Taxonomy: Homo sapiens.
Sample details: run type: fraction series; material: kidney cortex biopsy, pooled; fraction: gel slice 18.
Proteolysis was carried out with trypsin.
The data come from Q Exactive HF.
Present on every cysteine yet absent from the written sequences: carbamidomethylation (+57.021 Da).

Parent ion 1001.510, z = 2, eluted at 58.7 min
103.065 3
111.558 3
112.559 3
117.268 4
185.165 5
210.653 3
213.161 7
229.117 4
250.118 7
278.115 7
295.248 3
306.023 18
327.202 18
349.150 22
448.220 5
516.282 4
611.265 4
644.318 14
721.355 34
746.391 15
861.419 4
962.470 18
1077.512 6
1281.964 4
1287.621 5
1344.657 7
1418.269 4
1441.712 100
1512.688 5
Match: VLNYAPGPLDTDMQQLAR, 0.99
Modifications: none
Chemical formula: C87H140N24O28S
Calculated mass: 2000.9990 Da
Source protein: Sepiapterin reductase (SPR, P35270)
Identified fragments:
m/z 746.39: y6
m/z 861.42: y7
m/z 962.47: y8
m/z 1077.51: y9
m/z 1287.62: y11
m/z 644.32: y11^2
m/z 1344.66: y12
m/z 1441.71: y13
m/z 721.36: y13^2
m/z 213.16: b2
m/z 327.20: b3
m/z 185.17: a2
m/z 229.12: int LD
m/z 250.12: int NY-CO
m/z 278.12: int NY
m/z 349.15: int NYA